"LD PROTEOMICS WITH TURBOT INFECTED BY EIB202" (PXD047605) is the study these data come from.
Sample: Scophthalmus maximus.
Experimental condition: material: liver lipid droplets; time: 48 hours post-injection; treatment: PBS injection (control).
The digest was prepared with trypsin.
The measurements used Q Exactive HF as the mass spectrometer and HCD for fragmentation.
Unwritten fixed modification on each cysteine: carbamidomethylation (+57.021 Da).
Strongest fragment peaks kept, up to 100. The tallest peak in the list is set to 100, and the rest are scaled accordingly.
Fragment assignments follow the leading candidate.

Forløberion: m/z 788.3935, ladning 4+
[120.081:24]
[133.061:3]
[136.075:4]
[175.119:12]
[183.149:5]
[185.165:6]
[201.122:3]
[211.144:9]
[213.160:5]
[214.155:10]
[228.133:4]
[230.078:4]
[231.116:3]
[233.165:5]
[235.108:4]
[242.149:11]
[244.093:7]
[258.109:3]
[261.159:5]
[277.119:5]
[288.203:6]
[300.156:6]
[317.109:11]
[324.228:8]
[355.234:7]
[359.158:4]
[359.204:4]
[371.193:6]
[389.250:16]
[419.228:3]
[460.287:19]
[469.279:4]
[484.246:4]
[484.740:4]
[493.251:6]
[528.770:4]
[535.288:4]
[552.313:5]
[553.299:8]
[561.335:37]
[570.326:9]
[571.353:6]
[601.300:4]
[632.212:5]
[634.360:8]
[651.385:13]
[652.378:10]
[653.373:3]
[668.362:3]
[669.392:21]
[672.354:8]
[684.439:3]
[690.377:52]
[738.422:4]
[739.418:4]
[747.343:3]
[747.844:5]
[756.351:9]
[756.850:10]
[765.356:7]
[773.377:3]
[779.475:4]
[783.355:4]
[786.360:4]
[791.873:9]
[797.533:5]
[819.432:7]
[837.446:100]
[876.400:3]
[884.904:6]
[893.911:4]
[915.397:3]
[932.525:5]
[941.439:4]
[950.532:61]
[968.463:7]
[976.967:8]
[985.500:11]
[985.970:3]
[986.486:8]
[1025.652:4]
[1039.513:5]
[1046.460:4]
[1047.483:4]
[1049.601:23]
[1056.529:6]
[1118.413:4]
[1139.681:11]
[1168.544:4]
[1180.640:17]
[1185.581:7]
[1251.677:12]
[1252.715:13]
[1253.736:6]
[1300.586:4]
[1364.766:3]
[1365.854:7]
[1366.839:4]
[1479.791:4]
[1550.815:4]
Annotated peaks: 175.119 y1 +R | 288.203 y2 +L | 389.250 y3 +T | 460.287 y4 +A | 561.335 y5 +T | 690.377 y6 +E | 837.446 y7 +F | 419.228 y7^2 | 950.532 y8 +L | 1049.601 y9 +V | 1180.640 y10 +M | 1251.677 y11 +A | 1364.766 y12 +L | 1479.791 y13 +D | 1550.815 y14 +A | 242.149 b2 +QI | 355.234 b3 +L | 469.279 b4 +N | 570.326 b5 +T | 669.392 b6 +V | 985.500 b9 +SND | 1056.529 b10 +A | 1185.581 b11 +E | 1300.586 b12 +D | 819.432 y7-18 | 932.525 y8-18 | 552.313 b5-18 | 553.299 b5-17 | 651.385 b6-18 | 738.422 b7-18 | 968.463 b9-17 | 1039.513 b10-17 | 1168.544 b11-17 | 214.155 a2 | 185.165 internal VL-28 | 201.122 internal TV | 213.160 internal VL | 228.133 internal LN | 230.078 internal ND | 231.116 internal MV | 233.165 internal LF-28 | 244.093 internal DQ | 258.109 internal AAD | 261.159 internal LF | 277.119 internal FE | 300.156 internal ADL | 317.109 internal SND | 359.158 internal TAAD | 371.193 internal AADL | 120.081 imm F
Proposed peptides:
1) QILNTVSNDAEDQTAADLAMVLFETATLR: 0.99
Modified residues: none
Chemical formula: C134H220N36O49S
Monoisotopic mass: 3149.5551 Da
Intensity explained: 69%
Bonds covered: 23 of 28
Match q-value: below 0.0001
Observed mass: 3149.545 Da
Stretches of unproven order: Q1-I2, S7-D9, Q13-A15